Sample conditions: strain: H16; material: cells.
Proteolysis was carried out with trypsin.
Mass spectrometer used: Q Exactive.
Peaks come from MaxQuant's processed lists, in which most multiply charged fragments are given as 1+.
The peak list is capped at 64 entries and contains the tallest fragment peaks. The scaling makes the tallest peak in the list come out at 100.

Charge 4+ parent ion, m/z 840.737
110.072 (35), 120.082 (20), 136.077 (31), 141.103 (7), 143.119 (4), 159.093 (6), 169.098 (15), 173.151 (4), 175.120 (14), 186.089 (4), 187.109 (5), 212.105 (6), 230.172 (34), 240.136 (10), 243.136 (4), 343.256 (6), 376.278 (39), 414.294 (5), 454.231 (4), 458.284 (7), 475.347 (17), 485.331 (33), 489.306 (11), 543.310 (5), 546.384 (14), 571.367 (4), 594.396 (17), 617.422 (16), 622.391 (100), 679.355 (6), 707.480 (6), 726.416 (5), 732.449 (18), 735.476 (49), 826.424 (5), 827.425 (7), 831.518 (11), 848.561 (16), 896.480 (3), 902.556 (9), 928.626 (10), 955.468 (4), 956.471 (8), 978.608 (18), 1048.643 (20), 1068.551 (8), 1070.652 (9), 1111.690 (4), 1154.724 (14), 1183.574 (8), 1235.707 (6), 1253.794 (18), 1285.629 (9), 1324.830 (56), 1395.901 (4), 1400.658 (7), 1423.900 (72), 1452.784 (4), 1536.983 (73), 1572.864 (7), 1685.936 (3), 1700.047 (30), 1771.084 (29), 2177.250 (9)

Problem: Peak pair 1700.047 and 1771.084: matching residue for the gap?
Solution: Gap 71.037: alanine (A), residue mass 71.037.

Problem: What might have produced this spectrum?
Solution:
- [+229.1629]-IDK[+229.1629]LPEVAVLYAYGNANPAAVDAAVK[+229.1629] | 0.98

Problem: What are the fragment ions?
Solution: 136.077: immonium Y, 141.103: internal PA-CO, 169.098: internal PA, 186.089: internal NA, 212.105: internal NP, 230.172: cleaved tag, 240.136: internal PAA, 343.256: b1, 376.278: y1, 454.231: internal PAAVD, 458.284: b2, 475.347: y2, 546.384: y3, 617.422: y4, 726.416: y24++++, 732.449: y5, 831.518: y6, 902.556: y7, 928.626: b4, 1070.652: y9, 1154.724: b6, 1253.794: b7, 1324.830: b8, 1395.901: a9, 1423.900: b9, 1536.983: b10, 1700.047: b11, 1771.084: b12